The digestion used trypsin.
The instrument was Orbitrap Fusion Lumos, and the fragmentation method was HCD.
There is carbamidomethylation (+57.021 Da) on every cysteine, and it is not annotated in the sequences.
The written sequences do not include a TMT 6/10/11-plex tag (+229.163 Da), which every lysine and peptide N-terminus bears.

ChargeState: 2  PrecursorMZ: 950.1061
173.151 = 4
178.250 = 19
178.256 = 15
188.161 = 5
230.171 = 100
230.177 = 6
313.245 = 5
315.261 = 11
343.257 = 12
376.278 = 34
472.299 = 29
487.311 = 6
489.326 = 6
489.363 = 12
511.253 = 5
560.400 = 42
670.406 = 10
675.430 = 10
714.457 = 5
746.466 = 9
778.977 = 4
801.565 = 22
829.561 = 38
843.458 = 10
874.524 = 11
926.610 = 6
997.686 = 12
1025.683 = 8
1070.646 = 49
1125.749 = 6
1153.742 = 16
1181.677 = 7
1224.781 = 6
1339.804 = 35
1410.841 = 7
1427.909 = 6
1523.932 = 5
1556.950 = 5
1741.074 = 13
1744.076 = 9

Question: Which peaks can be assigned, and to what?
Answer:
ion	m/z
tag ion	230.171
y8	1070.646
y3	560.400
b3	829.561
b8	1339.804
y1	376.278
b2	472.299
a3	801.565
b6	1153.742
a5	997.686
y2	489.363
b1	343.257
a1	315.261
y6	874.524
y4	675.430
b8^2+	670.406
y5	746.466
b5	1025.683
b9	1410.841
y9	1427.909
b4	926.610
a6	1125.749
internal-Q(deam)K	487.311
b7	1224.781
y10	1556.950
internal-PVQAD	511.253
y9^2+	714.457
b10	1523.932
y10^2+	778.977

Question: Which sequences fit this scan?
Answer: IQ(deam)KPVQADALK (confidence 99%)

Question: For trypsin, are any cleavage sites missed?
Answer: The peptide contains none.

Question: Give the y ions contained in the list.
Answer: y1, y2, y3, y4, y5, y6, y8, y9 and y10.

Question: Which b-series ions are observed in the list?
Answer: b1, b2, b3, b4, b5, b6, b7, b8, b9 and b10.

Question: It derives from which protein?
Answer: Putative cell wall binding repeat 2-containing protein (Dhaf_4483, B8FWI6), residues 722 to 732.